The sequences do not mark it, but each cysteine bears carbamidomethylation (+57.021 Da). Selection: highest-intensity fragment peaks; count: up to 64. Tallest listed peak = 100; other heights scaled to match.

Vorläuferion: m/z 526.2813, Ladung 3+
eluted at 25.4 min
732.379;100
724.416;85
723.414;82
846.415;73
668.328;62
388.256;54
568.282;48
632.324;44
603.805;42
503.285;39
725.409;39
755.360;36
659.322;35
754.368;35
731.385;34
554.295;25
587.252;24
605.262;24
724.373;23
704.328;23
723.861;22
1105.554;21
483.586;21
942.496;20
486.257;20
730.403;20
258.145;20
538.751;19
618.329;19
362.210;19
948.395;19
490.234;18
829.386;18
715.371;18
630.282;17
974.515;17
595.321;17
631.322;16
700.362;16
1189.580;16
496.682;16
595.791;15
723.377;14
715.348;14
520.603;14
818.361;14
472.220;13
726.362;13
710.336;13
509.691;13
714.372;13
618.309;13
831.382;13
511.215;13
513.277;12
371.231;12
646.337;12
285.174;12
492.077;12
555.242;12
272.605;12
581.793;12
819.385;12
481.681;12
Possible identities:
* IKETMKDVEDLQK (confidence 99%)
Modified residues: none
Chemical formula: C67H117N17O24S
Mass error: +2.7 ppm
Matched intensity: 42%
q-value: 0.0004
Measured neutral mass: 1575.822 Da
Ion assignments:
m/z 732.379: y12^2
m/z 846.415: y7
m/z 668.328: y11^2
m/z 388.256: y3
m/z 632.324: y5
m/z 603.805: y10^2
m/z 503.285: y4
m/z 659.322: y11-H2O^2
m/z 731.385: y6
m/z 723.861: y12-NH3^2
m/z 1105.554: y9
m/z 486.257: y4-NH3
m/z 258.145: y2-NH3
m/z 490.234: internal-KETM
m/z 829.386: y7-NH3
m/z 974.515: y8
m/z 1189.580: b10
m/z 723.377: y12-H2O^2
m/z 520.603: p-NH3^3
m/z 371.231: b3

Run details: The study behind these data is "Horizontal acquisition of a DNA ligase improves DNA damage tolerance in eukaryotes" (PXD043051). The analysed material came from Adineta vaga. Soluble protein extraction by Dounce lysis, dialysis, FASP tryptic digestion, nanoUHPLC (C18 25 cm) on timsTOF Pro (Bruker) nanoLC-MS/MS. Experimental condition: material: whole animal soluble protein extract. The peptides come from proteins digested with trypsin. MS used: timsTOF Pro.